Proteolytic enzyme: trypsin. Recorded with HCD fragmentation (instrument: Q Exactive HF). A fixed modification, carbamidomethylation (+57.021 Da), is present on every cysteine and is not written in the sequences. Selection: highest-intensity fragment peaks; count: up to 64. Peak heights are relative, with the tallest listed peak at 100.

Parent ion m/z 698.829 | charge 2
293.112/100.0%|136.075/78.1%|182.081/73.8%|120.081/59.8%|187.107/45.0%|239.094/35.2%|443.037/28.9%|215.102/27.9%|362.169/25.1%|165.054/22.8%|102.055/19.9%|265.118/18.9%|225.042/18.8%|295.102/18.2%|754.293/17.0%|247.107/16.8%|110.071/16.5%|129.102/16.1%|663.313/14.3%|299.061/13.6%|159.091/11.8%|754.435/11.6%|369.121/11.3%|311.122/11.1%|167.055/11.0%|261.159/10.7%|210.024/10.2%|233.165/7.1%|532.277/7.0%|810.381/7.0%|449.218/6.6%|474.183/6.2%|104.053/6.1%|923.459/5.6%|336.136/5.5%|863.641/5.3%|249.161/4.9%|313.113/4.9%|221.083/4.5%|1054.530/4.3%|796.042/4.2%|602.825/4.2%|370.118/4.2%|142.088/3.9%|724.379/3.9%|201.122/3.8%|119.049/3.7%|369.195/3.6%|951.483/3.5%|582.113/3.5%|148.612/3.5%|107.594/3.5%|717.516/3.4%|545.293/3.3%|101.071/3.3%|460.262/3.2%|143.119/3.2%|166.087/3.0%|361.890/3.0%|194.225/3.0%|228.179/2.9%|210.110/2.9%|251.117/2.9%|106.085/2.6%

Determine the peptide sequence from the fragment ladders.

Precursor at m/z 698.829 and 2+, hence neutral mass 1395.643 Da.

y ladder as read from the C-terminus, with water plus a proton (19.018) as the base:
y1 182.081: +163.063 = Y
y2 311.122: +129.041 = E
y3 474.183: +163.061 = Y
Remaining mass between the last y ion and MH+: 922.47 = a gap (residues unknown)

Here is the b series, read from the N-terminus and starting from a proton (1.007):
b2 215.102: +214.095 = a gap that may be D + V (this step gives no order)
b3 362.169: +147.067 = F
b5 532.277: +170.108 = a gap that may be A + V, or G + L/I (this step gives no order)
b6 663.313: +131.036 = M
b7 810.381: +147.068 = F
b8 923.459: +113.078 = L/I
Delta (MH+ - H2O - last b): 455.18 = a gap (residues unknown)

These steps get as far as (214.095 Da)F(170.108 Da)MFLYEY, leaving the gaps open. Each L may be isoleucine.

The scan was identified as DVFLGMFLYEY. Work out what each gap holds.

214.095 Da is DV, whose residues add up to 214.095.
170.108 Da is LG, whose residues add up to 170.106.
Peptide mass: 1395.642 Da (calculated).

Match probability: 0.99
Annotated peaks:
| m/z | ion |
|---|---|
| 102.055 | immonium E |
| 104.053 | immonium M |
| 120.081 | immonium F |
| 136.075 | immonium Y |
| 182.081 | y(1) |
| 187.107 | a(2) |
| 215.102 | b(2) |
| 233.165 | internal FL-CO |
| 261.159 | internal FL |
| 293.112 | y(2)-H2O |
| 311.122 | y(2) |
| 336.136 | internal GMF |
| 362.169 | b(3) |
| 449.218 | internal FLGM |
| 474.183 | y(3) |
| 532.277 | b(5) |
| 663.313 | b(6) |
| 810.381 | b(7) |
| 923.459 | b(8) |